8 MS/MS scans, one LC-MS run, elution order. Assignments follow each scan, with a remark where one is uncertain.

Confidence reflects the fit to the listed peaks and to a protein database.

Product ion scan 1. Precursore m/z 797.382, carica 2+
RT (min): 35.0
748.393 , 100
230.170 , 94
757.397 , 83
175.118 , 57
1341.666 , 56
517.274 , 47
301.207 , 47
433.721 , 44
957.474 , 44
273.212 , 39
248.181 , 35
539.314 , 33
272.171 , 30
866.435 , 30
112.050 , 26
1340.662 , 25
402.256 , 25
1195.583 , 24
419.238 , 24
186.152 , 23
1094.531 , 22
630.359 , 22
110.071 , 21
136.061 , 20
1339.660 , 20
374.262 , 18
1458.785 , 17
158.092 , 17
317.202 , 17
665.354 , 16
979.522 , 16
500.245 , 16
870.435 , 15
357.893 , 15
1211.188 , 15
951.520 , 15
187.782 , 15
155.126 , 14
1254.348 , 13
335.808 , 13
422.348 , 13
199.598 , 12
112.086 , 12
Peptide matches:
* [TMT6plex]-ATHGSNS[Phospho]LPSSAR, leaning, 80%
* [TMT6plex]-ATHGS[Phospho]NSLPSSAR, doubtful, 15%
The site of the modification is ambiguous.
Protein match: Disks large homolog 5 (DLG5, Q8TDM6)
Species: Homo sapiens
Peak annotations, assuming the first:
110.071 imm H
112.086 imm R-NH3
158.092 y1-NH3
175.118 y1
230.170 intact tag
273.212 a1
301.207 b1
374.262 a2
402.256 b2
433.721 b7-H3PO4^2
500.245 y5-NH3
517.274 y5
539.314 b3
630.359 y6
665.354 b5-H2O
748.393 parent-H3PO4^2
866.435 b7-H3PO4
957.474 y10-H3PO4
979.522 b8-H3PO4
1094.531 y11-H3PO4
1195.583 y12-H3PO4

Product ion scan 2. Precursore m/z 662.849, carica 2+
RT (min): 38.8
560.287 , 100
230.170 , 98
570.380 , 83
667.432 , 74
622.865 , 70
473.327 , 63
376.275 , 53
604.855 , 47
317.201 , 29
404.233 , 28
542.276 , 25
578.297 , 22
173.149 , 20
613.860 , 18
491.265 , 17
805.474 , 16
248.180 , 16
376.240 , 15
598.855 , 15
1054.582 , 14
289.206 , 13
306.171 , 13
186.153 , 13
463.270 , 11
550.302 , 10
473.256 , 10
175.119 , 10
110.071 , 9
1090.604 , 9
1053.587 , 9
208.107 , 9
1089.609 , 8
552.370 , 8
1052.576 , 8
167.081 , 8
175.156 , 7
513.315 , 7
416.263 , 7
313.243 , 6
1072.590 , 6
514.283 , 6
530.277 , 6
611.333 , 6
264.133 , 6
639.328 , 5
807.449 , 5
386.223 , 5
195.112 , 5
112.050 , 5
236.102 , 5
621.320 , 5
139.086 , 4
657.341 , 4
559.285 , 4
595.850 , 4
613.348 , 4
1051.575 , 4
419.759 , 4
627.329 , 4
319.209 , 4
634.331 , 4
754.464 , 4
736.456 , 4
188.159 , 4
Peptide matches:
* [TMT6plex]-SSSS[Phospho]PPPK[TMT6plex], fairly confident, 95%
Protein match: Serine/arginine repetitive matrix protein 2 (SRRM2, Q9UQ35)
Species: Homo sapiens
Peak annotations:
195.112 int. PP
230.170 intact tag
289.206 a1
317.201 b1
376.240 a2
376.275 y1
386.223 b2-H2O
404.233 b2
463.270 a3
473.256 b3-H2O
473.327 y2
491.265 b3
552.370 y3-H2O
560.287 b4-H3PO4
570.380 y3
613.860 parent-H3PO4^2
657.341 b5-H3PO4
667.432 y4
736.456 y5-H3PO4

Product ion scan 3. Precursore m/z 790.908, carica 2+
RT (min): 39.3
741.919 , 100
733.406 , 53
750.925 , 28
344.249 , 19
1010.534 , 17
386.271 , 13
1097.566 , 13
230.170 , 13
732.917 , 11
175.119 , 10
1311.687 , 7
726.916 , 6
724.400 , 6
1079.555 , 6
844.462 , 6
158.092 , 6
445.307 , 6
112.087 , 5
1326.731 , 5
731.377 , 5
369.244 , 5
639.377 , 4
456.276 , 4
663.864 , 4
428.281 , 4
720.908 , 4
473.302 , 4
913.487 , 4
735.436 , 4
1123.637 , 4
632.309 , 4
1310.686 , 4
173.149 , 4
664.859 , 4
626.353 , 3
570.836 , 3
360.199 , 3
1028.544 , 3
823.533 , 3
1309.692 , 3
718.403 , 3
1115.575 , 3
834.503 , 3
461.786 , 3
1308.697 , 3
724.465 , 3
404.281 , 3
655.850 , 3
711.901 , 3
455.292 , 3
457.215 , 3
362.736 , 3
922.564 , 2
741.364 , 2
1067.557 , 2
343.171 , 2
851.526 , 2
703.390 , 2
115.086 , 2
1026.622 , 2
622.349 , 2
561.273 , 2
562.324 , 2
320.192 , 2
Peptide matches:
* [TMT6plex]-RSPS[Phospho]IVASNQGR, confident, 98%
Protein match: Actin filament-associated protein 1-like 1 (AFAP1L1, Q8TED9)
Species: Homo sapiens
Peak annotations:
112.087 imm R-NH3
158.092 y1-NH3
175.119 y1
230.170 intact tag
343.171 y3-NH3
360.199 y3
386.271 b1
445.307 a2
455.292 b2-H2O
456.276 b2-NH3
457.215 y4-NH3
461.786 b7-H3PO4^2
473.302 b2
561.273 y5
562.324 b9-H3PO4^2
626.353 b10-H3PO4^2
632.309 y6
639.377 b4-H3PO4
731.377 y7
741.919 parent-H3PO4^2
844.462 y8
851.526 b6-H3PO4
913.487 y9-H3PO4
922.564 b7-H3PO4
1010.534 y10-H3PO4
1097.566 y11-H3PO4
1123.637 b9-H3PO4

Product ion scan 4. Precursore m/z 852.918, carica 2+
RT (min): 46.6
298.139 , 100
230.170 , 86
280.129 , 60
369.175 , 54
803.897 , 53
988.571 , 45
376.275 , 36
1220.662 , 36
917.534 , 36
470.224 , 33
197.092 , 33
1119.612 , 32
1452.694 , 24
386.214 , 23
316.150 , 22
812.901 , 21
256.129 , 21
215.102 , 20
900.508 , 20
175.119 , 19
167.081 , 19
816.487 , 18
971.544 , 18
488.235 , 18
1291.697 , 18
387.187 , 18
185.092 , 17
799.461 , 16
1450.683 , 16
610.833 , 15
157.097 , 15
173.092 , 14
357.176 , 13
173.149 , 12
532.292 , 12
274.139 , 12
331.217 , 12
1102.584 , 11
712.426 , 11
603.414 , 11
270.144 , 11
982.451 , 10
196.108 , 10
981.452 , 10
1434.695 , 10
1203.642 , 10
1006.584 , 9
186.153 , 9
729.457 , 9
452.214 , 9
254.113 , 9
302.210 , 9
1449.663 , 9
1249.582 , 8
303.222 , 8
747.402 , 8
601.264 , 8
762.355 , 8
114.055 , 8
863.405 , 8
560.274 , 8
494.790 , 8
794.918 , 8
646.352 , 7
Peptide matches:
* [Acetyl]-ATTATMATSGS[Phospho]ARK[TMT6plex], leaning, 80%
* [Acetyl]-ATTATMATS[Phospho]GSARK[TMT6plex], doubtful, 10%
The site of the modification is ambiguous.
Protein match: Eukaryotic initiation factor 4A-III (EIF4A3, P38919)
Species: Homo sapiens
Peak annotations, assuming the first:
114.055 b1
173.092 int. TA
197.092 b2-H2O
215.102 b2
230.170 intact tag
256.129 int. TTA-H2O
274.139 int. TTA
298.139 b3-H2O
316.150 b3
369.175 b4-H2O
376.275 y1
387.187 b4
470.224 b5-H2O
488.235 b5
494.790 y8-H3PO4^2
601.264 b6-H2O
603.414 y3
610.833 y10-H3PO4^2
646.352 y11-H3PO4^2
729.457 y5-H3PO4
747.402 y13-H3PO4^2
816.487 y6-H3PO4
917.534 y7-H3PO4
988.571 y8-H3PO4
1119.612 y9-H3PO4
1220.662 y10-H3PO4
1291.697 y11-H3PO4

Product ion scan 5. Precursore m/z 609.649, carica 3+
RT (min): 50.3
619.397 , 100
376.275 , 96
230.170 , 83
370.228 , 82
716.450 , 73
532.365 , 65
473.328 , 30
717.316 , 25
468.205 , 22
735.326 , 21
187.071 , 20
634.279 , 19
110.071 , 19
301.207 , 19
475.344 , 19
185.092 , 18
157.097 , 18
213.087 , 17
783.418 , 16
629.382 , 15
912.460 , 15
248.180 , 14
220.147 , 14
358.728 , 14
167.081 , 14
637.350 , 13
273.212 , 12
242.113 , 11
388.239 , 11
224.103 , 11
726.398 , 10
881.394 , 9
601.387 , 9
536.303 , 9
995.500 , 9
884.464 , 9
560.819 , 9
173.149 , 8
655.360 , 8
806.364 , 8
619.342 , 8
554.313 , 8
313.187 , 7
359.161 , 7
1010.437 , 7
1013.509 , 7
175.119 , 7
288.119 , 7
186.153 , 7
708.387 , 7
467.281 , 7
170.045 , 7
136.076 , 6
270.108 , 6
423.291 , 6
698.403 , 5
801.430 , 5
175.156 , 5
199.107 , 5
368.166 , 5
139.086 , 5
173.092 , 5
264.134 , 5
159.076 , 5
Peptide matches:
* [TMT6plex]-AS[Phospho]PSTAGETPSGVK[TMT6plex], confident, 99%
Protein match: Translation initiation factor eIF2B subunit delta (EIF2B4, Q9UI10)
Species: Homo sapiens
Peak annotations:
157.097 int. GV
159.076 int. GE-CO
167.081 int. PS-H2O
173.092 int. TA
185.092 int. PS
187.071 int. GE
199.107 int. TP
224.103 int. PSG-H2O
230.170 intact tag
242.113 int. PSG
270.108 int. GET-H2O
273.212 a1
288.119 int. GET
301.207 b1
358.728 y5^2
370.228 b2-H3PO4
376.275 y1
467.281 b3-H3PO4
468.205 b2
475.344 y2
532.365 y3
554.313 b4-H3PO4
601.387 y4-H2O
619.397 y4
634.279 b4-H2O
655.360 b5-H3PO4
716.450 y5
726.398 b6-H3PO4
735.326 b5-H2O
783.418 b7-H3PO4
806.364 b6-H2O
881.394 b7
912.460 b8-H3PO4
1010.437 b8
1013.509 b9-H3PO4

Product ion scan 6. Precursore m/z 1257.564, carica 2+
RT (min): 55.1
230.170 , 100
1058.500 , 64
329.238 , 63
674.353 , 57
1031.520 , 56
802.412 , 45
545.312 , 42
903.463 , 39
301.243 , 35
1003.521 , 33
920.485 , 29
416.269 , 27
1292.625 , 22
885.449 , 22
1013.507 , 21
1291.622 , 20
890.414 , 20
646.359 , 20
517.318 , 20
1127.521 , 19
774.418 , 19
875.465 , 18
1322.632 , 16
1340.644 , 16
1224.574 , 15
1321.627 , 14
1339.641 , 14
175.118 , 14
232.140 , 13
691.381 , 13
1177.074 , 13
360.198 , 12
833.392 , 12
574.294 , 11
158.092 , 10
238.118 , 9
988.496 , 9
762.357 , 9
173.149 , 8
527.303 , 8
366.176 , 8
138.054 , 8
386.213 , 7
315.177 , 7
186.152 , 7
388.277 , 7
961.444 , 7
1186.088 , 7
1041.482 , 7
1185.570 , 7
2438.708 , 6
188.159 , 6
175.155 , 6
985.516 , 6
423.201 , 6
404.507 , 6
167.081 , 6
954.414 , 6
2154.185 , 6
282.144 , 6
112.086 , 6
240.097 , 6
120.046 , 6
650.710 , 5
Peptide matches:
* [TMT6plex]-VSEEQTQPPS[Phospho]PAGAGM[Oxidation]STAMGR, tentative, 55%
* [TMT6plex]-VSEEQTQPPS[Phospho]PAGAGMSTAM[Oxidation]GR, doubtful, 35%
The site of the modification is ambiguous.
Protein match: Gamma-interferon-inducible protein 16 (IFI16, Q16666)
Species: Homo sapiens
Peak annotations, assuming the first:
112.086 imm R-NH3
158.092 y1-NH3
175.118 y1
230.170 intact tag
232.140 y2
301.243 a1
329.238 b1
388.277 a2
416.269 b2
517.318 a3
527.303 b3-H2O
545.312 b3
646.359 a4
674.353 b4
762.357 y8-CH4SO
774.418 a5
802.412 b5
833.392 y9-CH4SO
875.465 a6
885.449 b6-H2O
890.414 y10-CH4SO
903.463 b6
954.414 y10
961.444 y11-CH4SO
1003.521 a7
1013.507 b7-H2O
1031.520 b7
1058.500 y12-CH4SO

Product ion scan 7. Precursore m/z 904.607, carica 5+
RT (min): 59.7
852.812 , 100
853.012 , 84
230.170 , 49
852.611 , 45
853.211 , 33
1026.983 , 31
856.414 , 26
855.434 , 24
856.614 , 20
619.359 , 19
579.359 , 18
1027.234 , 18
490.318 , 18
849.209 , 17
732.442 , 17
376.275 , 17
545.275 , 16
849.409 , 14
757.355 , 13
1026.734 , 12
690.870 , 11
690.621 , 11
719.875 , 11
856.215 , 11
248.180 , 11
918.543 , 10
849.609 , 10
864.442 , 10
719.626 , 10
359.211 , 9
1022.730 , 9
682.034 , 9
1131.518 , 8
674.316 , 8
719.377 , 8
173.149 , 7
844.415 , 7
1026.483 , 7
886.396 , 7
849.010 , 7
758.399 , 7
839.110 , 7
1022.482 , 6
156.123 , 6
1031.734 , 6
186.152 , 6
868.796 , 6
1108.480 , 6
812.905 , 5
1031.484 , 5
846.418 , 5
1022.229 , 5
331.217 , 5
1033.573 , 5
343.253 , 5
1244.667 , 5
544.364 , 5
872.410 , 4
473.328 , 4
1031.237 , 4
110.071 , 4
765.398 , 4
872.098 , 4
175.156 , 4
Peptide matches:
* [TMT6plex]-EGEET[Phospho]EGS[Phospho]EEDDK[TMT6plex]ENDK[TMT6plex]TEEM[Oxidation]PNDSVLENK[TMT6plex], tentative, 55%
* [TMT6plex]-EGEET[Phospho]EGSEEDDK[TMT6plex]ENDK[TMT6plex]T[Phospho]EEM[Oxidation]PNDSVLENK[TMT6plex], doubtful, 20%
* [TMT6plex]-EGEETEGS[Phospho]EEDDK[TMT6plex]ENDK[TMT6plex]T[Phospho]EEM[Oxidation]PNDSVLENK[TMT6plex], doubtful, 10%
The site of the modification is ambiguous.
Protein match: Nuclear autoantigenic sperm protein (NASP, P49321)
Species: Homo sapiens
Peak annotations, assuming the first:
230.170 intact tag
331.217 a1
359.211 b1
376.275 y1
490.318 y2
545.275 b3
619.359 y3
674.316 b4
732.442 y4
757.355 b5-H3PO4
886.396 b6-H3PO4
918.543 y6
1033.573 y7
1244.667 y9

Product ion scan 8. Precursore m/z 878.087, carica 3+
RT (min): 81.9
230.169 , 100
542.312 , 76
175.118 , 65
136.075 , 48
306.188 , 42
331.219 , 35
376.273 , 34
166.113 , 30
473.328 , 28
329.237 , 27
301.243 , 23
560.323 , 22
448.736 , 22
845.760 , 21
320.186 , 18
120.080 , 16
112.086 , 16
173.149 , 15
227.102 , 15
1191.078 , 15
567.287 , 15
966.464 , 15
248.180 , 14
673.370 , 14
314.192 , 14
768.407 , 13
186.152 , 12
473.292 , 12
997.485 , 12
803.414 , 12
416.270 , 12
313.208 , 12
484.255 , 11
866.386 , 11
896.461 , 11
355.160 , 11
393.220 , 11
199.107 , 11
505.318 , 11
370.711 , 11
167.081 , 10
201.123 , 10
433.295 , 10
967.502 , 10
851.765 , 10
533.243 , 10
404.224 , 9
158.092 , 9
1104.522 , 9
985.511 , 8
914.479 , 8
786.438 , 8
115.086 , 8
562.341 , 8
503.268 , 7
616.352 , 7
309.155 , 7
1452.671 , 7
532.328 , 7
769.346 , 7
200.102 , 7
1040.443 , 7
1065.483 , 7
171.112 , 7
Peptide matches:
* [TMT6plex]-VSGS[Phospho]PEQAVEENLSSYSLDRR, fairly confident, 90%
Protein match: Transforming acidic coiled-coil-containing protein 3 (TACC3, Q9Y6A5)
Species: Homo sapiens
Peak annotations:
112.086 imm R-NH3
136.075 imm Y
158.092 y1-NH3
166.113 y2^2
175.118 y1
230.169 intact tag
301.243 a1
313.208 y2-H2O
314.192 y2-NH3
329.237 b1
331.219 y2
355.160 int. PEQ
416.270 b2
448.736 y7^2
473.292 b3
542.312 b4-H3PO4
768.407 b6-H3PO4
866.386 b6
896.461 y7
966.464 y8-NH3
967.502 b8-H3PO4
1065.483 b8

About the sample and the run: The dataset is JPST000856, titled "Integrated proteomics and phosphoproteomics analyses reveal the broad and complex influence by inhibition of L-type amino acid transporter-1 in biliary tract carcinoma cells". Sampled organism(s): Homo sapiens. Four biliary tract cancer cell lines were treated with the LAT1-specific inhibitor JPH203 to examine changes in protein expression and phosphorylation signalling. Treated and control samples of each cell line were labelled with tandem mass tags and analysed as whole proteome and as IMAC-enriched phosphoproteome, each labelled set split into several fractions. Sample details: strain: HuCCT1; material: biliary tract cancer cells; extract: IMAC phosphopeptide enrichment. Proteolysis: trypsin. The instrument was Q Exactive.